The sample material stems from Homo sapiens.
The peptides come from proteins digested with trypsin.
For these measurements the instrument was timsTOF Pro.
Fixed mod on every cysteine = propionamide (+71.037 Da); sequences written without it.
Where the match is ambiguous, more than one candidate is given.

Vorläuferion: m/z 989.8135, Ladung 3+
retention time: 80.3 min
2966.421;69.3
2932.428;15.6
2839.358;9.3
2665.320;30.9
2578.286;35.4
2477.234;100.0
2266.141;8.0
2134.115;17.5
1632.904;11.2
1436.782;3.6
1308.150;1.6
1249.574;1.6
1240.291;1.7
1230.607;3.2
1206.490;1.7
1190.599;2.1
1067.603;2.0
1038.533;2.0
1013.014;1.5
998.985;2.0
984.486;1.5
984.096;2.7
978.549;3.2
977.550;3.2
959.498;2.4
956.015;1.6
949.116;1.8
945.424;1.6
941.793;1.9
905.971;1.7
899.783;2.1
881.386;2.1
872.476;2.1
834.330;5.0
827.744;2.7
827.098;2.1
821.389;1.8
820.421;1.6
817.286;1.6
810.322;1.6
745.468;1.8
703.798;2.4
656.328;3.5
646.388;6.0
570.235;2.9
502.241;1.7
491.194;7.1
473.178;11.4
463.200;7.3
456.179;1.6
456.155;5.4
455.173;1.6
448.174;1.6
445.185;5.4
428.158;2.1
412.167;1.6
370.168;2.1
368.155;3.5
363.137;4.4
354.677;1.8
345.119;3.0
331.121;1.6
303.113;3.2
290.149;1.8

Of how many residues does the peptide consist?
A total of 27 residues.

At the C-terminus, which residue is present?
It is arginine (R).

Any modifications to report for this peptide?
No, nothing to report.

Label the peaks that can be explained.
y6 (646.388), y7 (745.468), y9 (977.550), y13 (1436.782), y15 (1632.904), y19 (2134.115), y21²⁺ (1190.599), y22 (2477.234), y23 (2578.286), y24 (2665.320), y25 (2839.358), b3 (303.113), b5 (491.194), b11 (1206.490), b17²⁺ (945.424), y16-H2O²⁺ (872.476), y22-NH3²⁺ (1230.607), b5-H2O (473.178), b6-H2O (570.235), a5 (463.200), y9 13C (978.549)

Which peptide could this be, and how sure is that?
  GACSTPDMPQFEPVKTETMTVSSLAIR 99%

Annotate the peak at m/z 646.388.
The m/z 646.388 peak is y6, meaning the last 6 residues (SSLAIR), charge 1+.

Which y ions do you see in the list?
y6, y7, y9, y13, y15, y19, y21, y22, y23, y24 and y25.

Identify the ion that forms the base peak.
The peak at m/z 2477.234 comes from y22, that is, the last 22 residues (PDMPQFEPVKTETMTVSSLAIR), charge 1+.

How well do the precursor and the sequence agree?
The mass error is 0.0 ppm, as the calculated m/z is 989.8135.